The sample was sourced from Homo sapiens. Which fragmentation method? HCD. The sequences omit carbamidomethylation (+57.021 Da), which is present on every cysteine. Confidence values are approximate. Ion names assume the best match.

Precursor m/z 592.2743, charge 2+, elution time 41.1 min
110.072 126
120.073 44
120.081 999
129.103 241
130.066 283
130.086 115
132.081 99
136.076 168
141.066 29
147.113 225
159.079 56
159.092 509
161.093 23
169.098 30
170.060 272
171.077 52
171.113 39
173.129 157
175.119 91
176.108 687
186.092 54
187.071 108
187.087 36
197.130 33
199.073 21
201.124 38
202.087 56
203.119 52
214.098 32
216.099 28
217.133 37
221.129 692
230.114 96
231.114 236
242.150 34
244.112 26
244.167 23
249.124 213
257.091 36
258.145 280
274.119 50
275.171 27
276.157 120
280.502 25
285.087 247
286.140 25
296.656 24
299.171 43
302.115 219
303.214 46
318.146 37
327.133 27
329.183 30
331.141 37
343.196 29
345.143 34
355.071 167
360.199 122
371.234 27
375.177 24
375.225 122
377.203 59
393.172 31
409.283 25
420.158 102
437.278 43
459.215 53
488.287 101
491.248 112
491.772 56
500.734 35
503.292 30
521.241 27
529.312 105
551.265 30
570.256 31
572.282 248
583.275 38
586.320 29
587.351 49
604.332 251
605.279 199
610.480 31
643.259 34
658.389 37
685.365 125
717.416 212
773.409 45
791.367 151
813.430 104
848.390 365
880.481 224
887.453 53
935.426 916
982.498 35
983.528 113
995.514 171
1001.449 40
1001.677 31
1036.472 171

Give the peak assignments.
147.113,y1
276.157,y2
377.203,y3
491.248,y4
791.367,y6
848.390,y7
935.426,y8
1036.472,y9
249.124,b2
393.172,b4
129.103,y1-H2O
130.086,y1-NH3
258.145,y2-H2O
459.215,y8-H2O(2+)
231.114,b2-H2O
318.146,b3-H2O
221.129,a2
583.275,p-H2O(2+)
216.099,int NT
327.133,int NTE-H2O
331.141,int SGW
345.143,int NTE
120.081,imm. F
159.092,imm. W

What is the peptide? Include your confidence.
FTSGWNNTEK, 0.99

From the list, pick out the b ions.
b2 and b4.

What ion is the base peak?
The ion imm. F gives the peak at m/z 120.081; it corresponds to the immonium ion of phenylalanine.